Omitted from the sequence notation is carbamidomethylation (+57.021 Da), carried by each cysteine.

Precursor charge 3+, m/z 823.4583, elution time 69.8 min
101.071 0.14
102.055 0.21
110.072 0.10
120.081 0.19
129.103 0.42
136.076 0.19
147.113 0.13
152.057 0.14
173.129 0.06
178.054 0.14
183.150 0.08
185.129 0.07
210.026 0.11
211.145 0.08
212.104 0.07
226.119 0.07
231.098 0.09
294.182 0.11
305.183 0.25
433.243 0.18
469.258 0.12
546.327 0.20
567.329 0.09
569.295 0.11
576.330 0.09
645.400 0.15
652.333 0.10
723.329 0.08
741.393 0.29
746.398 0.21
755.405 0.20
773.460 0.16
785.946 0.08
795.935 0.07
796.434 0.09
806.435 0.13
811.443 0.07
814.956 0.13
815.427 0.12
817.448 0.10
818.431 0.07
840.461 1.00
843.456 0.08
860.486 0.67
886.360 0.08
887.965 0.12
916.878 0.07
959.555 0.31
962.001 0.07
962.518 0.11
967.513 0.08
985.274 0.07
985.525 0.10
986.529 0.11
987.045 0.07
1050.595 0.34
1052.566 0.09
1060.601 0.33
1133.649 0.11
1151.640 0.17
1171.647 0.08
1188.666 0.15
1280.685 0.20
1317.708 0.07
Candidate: VALRGEDVPLTEQTVSQVLQSAK
Confidence: 0.99
Competing matches: none in contention
Theoretical neutral mass: 2467.3282 Da; Bonds covered: 16 of 22; Source protein: Coatomer subunit zeta-1 (COPZ1, P61923); Position in protein: 146-168; Organism: Homo sapiens; Observed mass: 2467.353 Da; Residues whose order the peaks leave open: V1-G5, E6-D7, S21-A22
Annotation:
147.113: y(1)
305.183: y(3)
433.243: y(4)
546.327: y(5)
645.400: y(6)
773.460: y(7)
860.486: y(8)
959.555: y(9)
1060.601: y(10)
1188.666: y(11)
1317.708: y(12)
814.956: y(15)^2
986.529: y(18)^2
741.393: b(7)
840.461: b(8)
469.258: b(9)^2
1050.595: b(10)
1151.640: b(11)
576.330: b(11)^2
1280.685: b(12)
755.405: b(14)^2
962.001: b(18)^2
129.103: y(1)-H2O
843.456: y(8)-NH3
1171.647: y(11)-NH3
806.435: y(15)-NH3^2
1133.649: b(11)-H2O
567.329: b(11)-H2O^2
746.398: b(14)-H2O^2
795.935: b(15)-H2O^2
796.434: b(15)-NH3^2
817.448: p-H2O^3
183.150: PL-CO internal
185.129: AL internal
211.145: PL internal
231.098: TE internal
569.295: PLTEQ internal
101.071: immonium Q
102.055: immonium E

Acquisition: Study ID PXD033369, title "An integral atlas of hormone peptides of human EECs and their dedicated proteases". Taxonomy: Homo sapiens. Human ileum-derived organoids with doxycycline-inducible NEUROG3 were differentiated into enteroendocrine cells to study prohormone processing. CRISPR-Cas9 knockouts of hormone-processing proteases (PCSK1, PCSK2, PCSK1/PCSK2, CPE, CPB1 and others) were compared with parental and wild-type sibling clones by peptidomics of intracellular lysates and stimulated secretomes, in technical triplicates. Sample details: genotype: wild type. Proteolysis was carried out with trypsin. Spectra from Orbitrap Exploris 480.